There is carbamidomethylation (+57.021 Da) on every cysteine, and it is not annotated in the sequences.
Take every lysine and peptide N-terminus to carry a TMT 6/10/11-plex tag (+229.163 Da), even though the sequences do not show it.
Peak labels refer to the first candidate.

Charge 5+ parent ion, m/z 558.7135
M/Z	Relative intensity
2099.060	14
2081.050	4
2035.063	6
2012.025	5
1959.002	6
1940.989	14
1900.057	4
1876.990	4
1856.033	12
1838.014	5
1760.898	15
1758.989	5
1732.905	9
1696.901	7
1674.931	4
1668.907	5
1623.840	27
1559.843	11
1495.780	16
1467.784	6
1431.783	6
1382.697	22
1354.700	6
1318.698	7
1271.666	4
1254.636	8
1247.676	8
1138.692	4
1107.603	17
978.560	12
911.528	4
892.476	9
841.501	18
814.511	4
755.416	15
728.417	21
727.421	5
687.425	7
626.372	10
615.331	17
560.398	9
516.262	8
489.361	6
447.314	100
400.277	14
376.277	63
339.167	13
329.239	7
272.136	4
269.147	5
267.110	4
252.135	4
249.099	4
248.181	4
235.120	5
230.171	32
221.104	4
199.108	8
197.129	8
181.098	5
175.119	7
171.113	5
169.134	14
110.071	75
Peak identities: 376.28 is y1 +K, 447.31 is y2 +A, 560.40 is y3 +I, 516.26 is b3 +DGN, 615.33 is b4 +V, 728.42 is b5 +L, 841.50 is b6 +L, 978.56 is b7 +H, 1107.60 is b8 +E, 1254.64 is b9 +M(+15.99), 1382.70 is b10 +Q, 1495.78 is b11 +I, 1623.84 is b12 +Q, 1760.90 is b13 +H, 1959.00 is b15 +PT, 1318.70 is b10-CH4SO, 1431.78 is b11-CH4SO, 1559.84 is b12-CH4SO, 1696.90 is b13-CH4SO, 1940.99 is b15-H2O, 2012.03 is b16-H2O, 2099.06 is b17-H2O, 1354.70 is a10, 1467.78 is a11, 1732.91 is a13, 171.11 is internal PT-CO, 181.10 is internal PT-H2O, 199.11 is internal PT, 235.12 is internal HP, 249.10 is internal HE-H2O, 267.11 is internal HE, 110.07 is imm H, 230.17 is tag ion
Call: DGNVLLHEM(+15.99)QIQHPTASLIAK, secure, 99%
Modified residues: oxidation on M9
Molecular formula: C117[13C]8H207N31[15N]2O36S
Precursor error: -0.0 ppm
Precursor neutral mass: 2788.531 Da
Residues the ladder does not order: D1-N3, P14-T15, A16-L18

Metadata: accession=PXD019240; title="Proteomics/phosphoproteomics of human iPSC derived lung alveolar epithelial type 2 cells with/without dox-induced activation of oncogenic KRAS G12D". Organism(s): Homo sapiens. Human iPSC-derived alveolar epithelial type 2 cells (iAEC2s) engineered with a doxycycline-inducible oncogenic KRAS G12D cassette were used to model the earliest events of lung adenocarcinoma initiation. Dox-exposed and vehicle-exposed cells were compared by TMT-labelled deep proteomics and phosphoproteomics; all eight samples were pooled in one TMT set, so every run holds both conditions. Sample conditions: strain: iPSC line with NKX2-1 GFP and SFTPC tdTomato reporters; material: iPSC-derived alveolar epithelial type 2 cells; genotype: doxycycline-inducible KRAS G12D in AAVS1; extract: whole proteome; tmt mix: doxycycline vs vehicle. Digestion enzyme: trypsin. The data come from Q Exactive HF-X. Multiply charged fragments may be listed at their singly charged m/z, since the data were charge-deconvoluted.